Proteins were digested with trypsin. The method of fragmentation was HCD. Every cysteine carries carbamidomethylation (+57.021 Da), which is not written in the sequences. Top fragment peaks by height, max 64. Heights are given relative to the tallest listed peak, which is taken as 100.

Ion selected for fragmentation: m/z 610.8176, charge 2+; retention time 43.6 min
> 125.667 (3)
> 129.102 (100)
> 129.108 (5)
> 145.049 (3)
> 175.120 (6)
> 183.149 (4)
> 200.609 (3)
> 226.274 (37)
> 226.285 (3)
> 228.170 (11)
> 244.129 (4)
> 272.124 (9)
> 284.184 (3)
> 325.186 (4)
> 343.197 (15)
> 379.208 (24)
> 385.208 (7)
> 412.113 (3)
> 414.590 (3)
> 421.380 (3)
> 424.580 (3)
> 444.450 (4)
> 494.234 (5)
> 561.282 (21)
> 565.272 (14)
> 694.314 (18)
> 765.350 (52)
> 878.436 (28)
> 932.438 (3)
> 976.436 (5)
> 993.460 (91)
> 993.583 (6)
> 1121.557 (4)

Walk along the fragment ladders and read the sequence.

The precursor sits at m/z 610.8176 with charge 2+, so the neutral mass is 1219.621 Da.

Starting from water plus a proton (19.018), the y series reads from the C-terminus:
y1 175.120: +156.102 = R
y3 379.208: +204.088 = a gap that may be F + G (this step gives no order)
y4 494.234: +115.026 = D
y5 565.272: +71.038 = A
y6 694.314: +129.042 = E
y7 765.350: +71.036 = A
y8 878.436: +113.086 = L/I
y9 993.460: +115.024 = D
y10 1121.557: +128.097 = K
Subtract the last y ion from the whole peptide (MH+): 99.07 = V

b ladder (N-terminus first), start = proton (1.007):
b2 228.170: +227.163 = a gap that may be K + V (this step gives no order)
b3 343.197: +115.027 = D

These singly charged ions give only part of the sequence: VKDLAEAD{204.088}R. Leu and Ile weigh the same, so both are written L.

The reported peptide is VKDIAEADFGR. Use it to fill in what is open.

The gap of 204.088 is FG, calculated 204.090.
Whole peptide: calculated 1219.620 Da, measured 1219.621.

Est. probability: 0.99
What each peak is: 993.460 -> y9 | 765.350 -> y7 | 878.436 -> y8 | 379.208 -> y3 | 561.282 -> y10(2+) | 694.314 -> y6 | 343.197 -> b3 | 565.272 -> y5 | 228.170 -> b2 | 272.124 -> int(AEA) | 385.208 -> int(IAEA) | 175.120 -> y1 | 494.234 -> y4 | 976.436 -> y9-17 | 1121.557 -> y10 | 325.186 -> b3-18 | 244.129 -> int(KD)